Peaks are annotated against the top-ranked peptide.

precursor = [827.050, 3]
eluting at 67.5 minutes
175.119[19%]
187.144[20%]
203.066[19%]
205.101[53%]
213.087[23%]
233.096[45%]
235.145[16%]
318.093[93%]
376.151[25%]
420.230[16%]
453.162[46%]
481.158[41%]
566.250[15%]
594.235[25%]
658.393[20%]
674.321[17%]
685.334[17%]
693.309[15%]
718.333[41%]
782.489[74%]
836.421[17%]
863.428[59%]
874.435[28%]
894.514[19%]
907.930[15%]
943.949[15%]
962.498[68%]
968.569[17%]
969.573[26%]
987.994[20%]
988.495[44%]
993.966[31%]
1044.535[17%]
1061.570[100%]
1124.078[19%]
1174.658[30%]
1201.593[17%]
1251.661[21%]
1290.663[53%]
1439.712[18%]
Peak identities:
- y(1), 175.119
- y(5), 658.393
- y(7), 894.514
- y(10), 1251.661
- y(12), 1439.712
- y(15)^2, 907.930
- y(17)^2, 993.966
- b(2)-H2O, 213.087
- b(3)-H2O, 376.151
Match: ETYVTAEDMGMDLEHVEILQR
ID confidence: 90%
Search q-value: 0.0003

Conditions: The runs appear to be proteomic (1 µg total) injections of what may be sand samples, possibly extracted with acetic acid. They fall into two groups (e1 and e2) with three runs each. Digestion of the proteins employed trypsin. The experiment used HCD for fragmentation.